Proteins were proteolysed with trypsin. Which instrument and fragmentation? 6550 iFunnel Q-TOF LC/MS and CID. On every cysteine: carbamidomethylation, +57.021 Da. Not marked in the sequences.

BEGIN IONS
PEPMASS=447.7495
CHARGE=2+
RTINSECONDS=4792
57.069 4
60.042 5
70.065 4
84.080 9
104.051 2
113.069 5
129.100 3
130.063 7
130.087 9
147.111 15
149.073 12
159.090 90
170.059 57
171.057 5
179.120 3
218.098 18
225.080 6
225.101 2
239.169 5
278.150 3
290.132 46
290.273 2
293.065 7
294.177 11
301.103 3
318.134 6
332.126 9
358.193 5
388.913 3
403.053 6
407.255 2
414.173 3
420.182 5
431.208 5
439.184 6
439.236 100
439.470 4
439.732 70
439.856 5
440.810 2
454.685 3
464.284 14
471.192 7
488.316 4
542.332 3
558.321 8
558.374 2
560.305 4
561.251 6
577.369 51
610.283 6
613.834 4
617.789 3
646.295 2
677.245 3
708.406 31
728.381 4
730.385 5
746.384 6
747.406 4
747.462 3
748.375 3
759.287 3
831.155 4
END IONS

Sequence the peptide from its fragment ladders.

The precursor has m/z 447.7495 and charge 2+, which gives a neutral mass of 893.484 Da.

In the y series, reading runs from the C-terminus and begins at water plus a proton (19.018):
y1 147.111: +128.093 = K
y2 294.177: +147.066 = F
y3 407.255: +113.078 = L/I
y4 464.284: +57.029 = G
y5 577.369: +113.085 = L/I
y6 708.406: +131.037 = M
Beyond the last y ion, up to the whole peptide (MH+): 186.09 = W

b ions: N-terminus first, starting mass one proton (1.007):
b? 431.208: +430.201 = a gap, not read here
b? 748.375: +317.167 = a gap, not read here
Delta mass, final b ion to full peptide (MH+ minus water): 128.11 = K

It matches WMLGLFK, which is 893.483 Da by calculation. The masses do not tell L from I, so that choice is not read from the ladders.

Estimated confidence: 98%
Peak annotations: 84.080 = immonium K-NH3, 104.051 = immonium M, 129.100 = y1-H2O+, 130.087 = y1-NH3+, 147.111 = y1+, 159.090 = immonium W, 290.132 = a2+, 294.177 = y2+, 407.255 = y3+, 431.208 = b3+, 439.236 = prec-NH3++, 464.284 = y4+, 577.369 = y5+, 708.406 = y6+, 730.385 = b6-H2O+, 748.375 = b6+